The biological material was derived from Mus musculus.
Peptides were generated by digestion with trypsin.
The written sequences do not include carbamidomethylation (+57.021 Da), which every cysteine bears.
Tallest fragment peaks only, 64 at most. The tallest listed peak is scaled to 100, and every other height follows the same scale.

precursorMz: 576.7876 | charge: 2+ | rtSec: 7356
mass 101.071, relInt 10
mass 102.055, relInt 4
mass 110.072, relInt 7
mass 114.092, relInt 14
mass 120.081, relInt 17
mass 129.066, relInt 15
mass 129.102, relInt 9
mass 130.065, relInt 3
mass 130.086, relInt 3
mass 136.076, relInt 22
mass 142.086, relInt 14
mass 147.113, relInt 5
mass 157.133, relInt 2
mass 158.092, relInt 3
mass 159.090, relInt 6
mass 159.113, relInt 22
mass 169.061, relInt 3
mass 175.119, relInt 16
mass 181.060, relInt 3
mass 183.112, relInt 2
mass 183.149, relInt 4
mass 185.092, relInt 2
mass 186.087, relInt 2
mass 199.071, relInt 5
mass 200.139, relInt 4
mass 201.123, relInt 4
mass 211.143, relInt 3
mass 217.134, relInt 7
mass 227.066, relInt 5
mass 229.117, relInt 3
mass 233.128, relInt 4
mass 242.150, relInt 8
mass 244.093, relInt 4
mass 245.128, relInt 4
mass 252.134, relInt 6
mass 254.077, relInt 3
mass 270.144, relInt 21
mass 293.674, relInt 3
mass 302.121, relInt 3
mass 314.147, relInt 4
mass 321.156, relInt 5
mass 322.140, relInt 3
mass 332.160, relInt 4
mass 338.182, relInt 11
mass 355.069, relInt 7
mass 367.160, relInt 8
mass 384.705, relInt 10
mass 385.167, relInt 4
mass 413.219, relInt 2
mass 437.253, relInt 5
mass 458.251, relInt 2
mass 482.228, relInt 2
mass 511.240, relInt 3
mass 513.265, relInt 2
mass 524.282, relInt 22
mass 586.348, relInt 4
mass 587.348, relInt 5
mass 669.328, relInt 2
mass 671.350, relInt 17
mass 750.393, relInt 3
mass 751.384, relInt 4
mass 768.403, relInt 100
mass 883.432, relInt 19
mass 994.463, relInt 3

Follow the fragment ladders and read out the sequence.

For the precursor at m/z 576.7876 in charge state 2+, the neutral mass is 1151.561 Da.

Reading the y ions from the C-terminus, with water plus a proton (19.018) as the start:
y1 175.119: +156.101 = R
y2 338.182: +163.063 = Y
y3 437.253: +99.071 = V
y4 524.282: +87.029 = S
y5 671.350: +147.068 = F
y6 768.403: +97.053 = P
y7 883.432: +115.029 = D
Subtract the last y ion from the whole peptide (MH+): 269.14 = an unresolved gap

We read the b series from the N-terminus, starting from a proton (1.007):
b1 142.086: +141.079 = L/I with the terminal +27.99
b2 270.144: +128.058 = Q
b3 385.167: +115.023 = D
b4 482.228: +97.061 = P

Answer: the peptide is [Formyl]-LQDPFSVYR, with calculated mass 1151.561 Da. Telling L from I takes more than these masses.

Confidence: strong, 85%
Fragment assignments:
101.071  imm(Q)
114.092  a1
120.081  imm(F)
136.076  imm(Y)
142.086  b1
158.092  y1-NH3
175.119  y1
217.134  PF-CO internal
242.150  a2
244.093  QD internal
245.128  PF internal
252.134  b2-H2O
270.144  b2
314.147  PFS-H2O internal
321.156  y2-NH3
332.160  PFS internal
338.182  y2
367.160  b3-H2O
384.705  y6^2
385.167  b3
437.253  y3
482.228  b4
524.282  y4
671.350  y5
750.393  y6-H2O
751.384  y6-NH3
768.403  y6
883.432  y7
994.463  y8-NH3